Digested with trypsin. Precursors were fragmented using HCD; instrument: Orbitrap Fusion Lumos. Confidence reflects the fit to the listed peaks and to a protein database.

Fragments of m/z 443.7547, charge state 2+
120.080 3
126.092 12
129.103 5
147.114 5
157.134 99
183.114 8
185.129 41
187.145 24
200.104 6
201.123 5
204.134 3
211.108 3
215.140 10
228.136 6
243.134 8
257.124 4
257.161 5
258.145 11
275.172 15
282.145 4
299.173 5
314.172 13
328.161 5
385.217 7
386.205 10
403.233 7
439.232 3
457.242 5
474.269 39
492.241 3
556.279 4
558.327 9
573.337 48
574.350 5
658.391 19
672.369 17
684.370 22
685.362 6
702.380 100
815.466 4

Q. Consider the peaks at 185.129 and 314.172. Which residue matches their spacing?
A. A residue mass of 129.043, that of glutamate (E), matches the observed gap of 129.043.

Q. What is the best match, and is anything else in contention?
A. ALEVAQQK
Confidence in the match: high

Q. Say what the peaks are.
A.
m/z 702.380: y_6
m/z 157.134: a_2
m/z 573.337: y_5
m/z 185.129: b_2
m/z 474.269: y_4
m/z 684.370: y_6-H2O
m/z 275.172: y_2
m/z 314.172: b_3
m/z 258.145: y_2-NH3
m/z 386.205: y_3-NH3
m/z 215.140: internal LE-CO
m/z 243.134: internal LE
m/z 403.233: y_3
m/z 200.104: internal AQ
m/z 299.173: internal VAQ
m/z 457.242: y_4-NH3
m/z 328.161: internal AQQ
m/z 129.103: y_1-H2O
m/z 147.114: y_1
m/z 257.161: y_2-H2O
m/z 815.466: y_7
m/z 257.124: internal QQ

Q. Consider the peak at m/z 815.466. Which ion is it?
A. Identity of m/z 815.466: y_7 - the last 7 residues (LEVAQQK), charge 1+.